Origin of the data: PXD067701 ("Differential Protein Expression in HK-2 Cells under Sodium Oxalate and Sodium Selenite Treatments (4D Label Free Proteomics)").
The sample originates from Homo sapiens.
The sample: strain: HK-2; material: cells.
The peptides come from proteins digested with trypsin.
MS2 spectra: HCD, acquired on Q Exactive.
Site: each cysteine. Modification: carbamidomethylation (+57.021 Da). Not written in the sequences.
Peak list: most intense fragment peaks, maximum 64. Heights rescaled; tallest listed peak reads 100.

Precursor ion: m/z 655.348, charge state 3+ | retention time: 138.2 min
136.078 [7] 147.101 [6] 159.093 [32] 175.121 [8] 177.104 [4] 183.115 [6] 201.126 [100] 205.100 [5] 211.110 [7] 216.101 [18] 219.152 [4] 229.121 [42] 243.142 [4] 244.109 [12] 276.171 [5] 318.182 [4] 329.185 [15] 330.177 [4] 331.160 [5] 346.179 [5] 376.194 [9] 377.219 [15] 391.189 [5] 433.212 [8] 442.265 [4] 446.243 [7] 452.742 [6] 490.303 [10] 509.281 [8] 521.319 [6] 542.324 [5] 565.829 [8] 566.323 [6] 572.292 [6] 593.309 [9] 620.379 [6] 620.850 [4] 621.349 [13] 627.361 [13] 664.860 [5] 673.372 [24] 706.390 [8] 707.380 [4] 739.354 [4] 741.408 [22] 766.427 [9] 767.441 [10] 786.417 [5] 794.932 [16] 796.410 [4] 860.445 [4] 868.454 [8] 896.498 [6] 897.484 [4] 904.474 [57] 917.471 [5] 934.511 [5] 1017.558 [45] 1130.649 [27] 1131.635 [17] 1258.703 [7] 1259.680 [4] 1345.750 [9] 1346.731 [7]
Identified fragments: y1+ (175.121), y2+ (276.171), y3+ (377.219), y4+ (490.303), y5+ (627.361), y6+ (741.408), y7+ (904.474), y7++ (452.742), y8+ (1017.558), y8++ (509.281), y9+ (1130.649), y9++ (565.829), y10+ (1258.703), y11+ (1345.750), y11++ (673.372), y13++ (794.932), y14++ (868.454), b2+ (229.121), b3+ (376.194), b4+ (433.212), y10-H2O++ (620.850), y10-NH3++ (621.349), y11-NH3++ (664.860), y13-NH3++ (786.417), b2-H2O+ (211.110), a2+ (201.126), internal-FG-CO (177.104), internal-FG (205.100), internal-SQ (216.101), internal-GW (244.109), internal-LFG (318.182), internal-SQL (329.185), imm Y (136.078), imm W (159.093)
Possible peptides:
1. DLFGWSQLIYNHITTR (firm)
Formula: C91H134N24O25 | Monoisotopic mass: 1962.9952 Da | Bond coverage: 14 of 15 | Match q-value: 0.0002 | Order not shown by the fragments: D1-L2